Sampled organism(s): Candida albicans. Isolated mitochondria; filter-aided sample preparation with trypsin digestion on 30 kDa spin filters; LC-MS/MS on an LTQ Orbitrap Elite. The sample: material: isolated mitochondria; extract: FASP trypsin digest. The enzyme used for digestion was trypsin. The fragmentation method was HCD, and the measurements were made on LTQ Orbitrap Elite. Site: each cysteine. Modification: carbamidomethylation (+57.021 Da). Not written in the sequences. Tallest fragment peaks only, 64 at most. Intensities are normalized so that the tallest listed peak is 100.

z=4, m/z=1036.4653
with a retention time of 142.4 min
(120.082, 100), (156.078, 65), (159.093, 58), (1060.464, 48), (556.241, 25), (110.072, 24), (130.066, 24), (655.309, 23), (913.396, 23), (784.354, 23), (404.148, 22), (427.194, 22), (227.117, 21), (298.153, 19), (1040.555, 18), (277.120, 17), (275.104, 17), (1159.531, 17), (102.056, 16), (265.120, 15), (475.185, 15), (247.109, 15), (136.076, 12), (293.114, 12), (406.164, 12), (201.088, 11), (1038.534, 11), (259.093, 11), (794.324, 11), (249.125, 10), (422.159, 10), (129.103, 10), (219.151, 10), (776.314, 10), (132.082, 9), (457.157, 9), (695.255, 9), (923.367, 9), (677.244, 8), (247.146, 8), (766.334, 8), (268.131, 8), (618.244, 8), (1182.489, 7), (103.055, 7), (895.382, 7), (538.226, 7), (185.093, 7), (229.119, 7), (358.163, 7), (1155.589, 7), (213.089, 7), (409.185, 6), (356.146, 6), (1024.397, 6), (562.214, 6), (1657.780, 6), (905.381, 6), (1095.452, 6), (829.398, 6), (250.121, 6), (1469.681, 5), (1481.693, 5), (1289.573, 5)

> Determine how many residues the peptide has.
It has 37 residues.

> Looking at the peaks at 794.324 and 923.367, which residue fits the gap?
Gap of 129.043 observed, consistent with residue mass 129.043 for glutamate (E).

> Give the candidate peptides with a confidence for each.
1. EYEASDVETASPSTVAAEQTKPDEDWFVFEEVEEAAH	99%

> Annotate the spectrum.
a1 102.056, immonium H 110.072, immonium F 120.082, immonium Y 136.076, y1 156.078, immonium W 159.093, internal SP 185.093, internal EA 201.088, internal PD 213.089, internal FV-CO 219.151, y2 227.117, internal VE 229.119, internal FV 247.146, internal FE-CO 249.125, internal EE 259.093, a2 265.120, b2-H2O 275.104, internal FE 277.120, b2 293.114, y3 298.153, internal EEV 358.163, b3-H2O 404.148, internal FEE 406.164, y4-H2O 409.185, b3 422.159, y4 427.194, internal PDED 457.157, b4-H2O 475.185, y5-H2O 538.226, y5 556.241, b5-H2O 562.214, y6 655.309, b6-H2O 677.244, b6 695.255, y7-H2O 766.334, b7-H2O 776.314, y7 784.354, b7 794.324, y8-H2O 895.382, y8 913.396, b8 923.367, y9 1060.464, b10 1095.452, y10 1159.531, b11 1182.489